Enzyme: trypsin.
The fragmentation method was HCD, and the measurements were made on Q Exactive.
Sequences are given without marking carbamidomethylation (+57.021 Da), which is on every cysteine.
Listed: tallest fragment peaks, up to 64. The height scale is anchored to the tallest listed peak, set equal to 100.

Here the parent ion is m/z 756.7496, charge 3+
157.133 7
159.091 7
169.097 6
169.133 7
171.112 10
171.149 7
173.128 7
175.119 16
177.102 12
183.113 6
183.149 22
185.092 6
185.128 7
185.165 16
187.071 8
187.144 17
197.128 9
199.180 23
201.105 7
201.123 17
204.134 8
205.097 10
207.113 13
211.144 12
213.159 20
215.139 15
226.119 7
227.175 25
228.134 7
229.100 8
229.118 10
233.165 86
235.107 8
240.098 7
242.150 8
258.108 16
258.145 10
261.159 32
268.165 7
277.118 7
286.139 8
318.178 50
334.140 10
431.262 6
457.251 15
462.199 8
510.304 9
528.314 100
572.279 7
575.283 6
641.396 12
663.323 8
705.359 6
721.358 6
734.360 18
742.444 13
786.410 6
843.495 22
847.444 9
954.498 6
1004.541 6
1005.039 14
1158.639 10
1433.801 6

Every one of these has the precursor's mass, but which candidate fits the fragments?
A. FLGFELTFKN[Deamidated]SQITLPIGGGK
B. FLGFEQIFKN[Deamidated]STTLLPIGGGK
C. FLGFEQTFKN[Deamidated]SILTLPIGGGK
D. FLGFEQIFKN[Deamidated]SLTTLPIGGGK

FLGFEQIFKN[Deamidated]SLTTLPIGGGK, listed as D. Tally of matched b and y ions: 8 for A, 9 for B, 8 for C and 11 for D.

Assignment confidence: 95%
Peak annotations: 204.134 is y2, 228.134 is int. IGG, 233.165 is a2, 261.159 is b2, 268.165 is int. PIG, 318.178 is b3, 334.140 is int. GFE, 431.262 is y5, 462.199 is int. GFEQ, 528.314 is y6, 641.396 is y7, 742.444 is y8, 843.495 is y9, 1004.541 is b18(2+), 1005.039 is b18(2+) M+1, 1158.639 is y12, 1433.801 is y14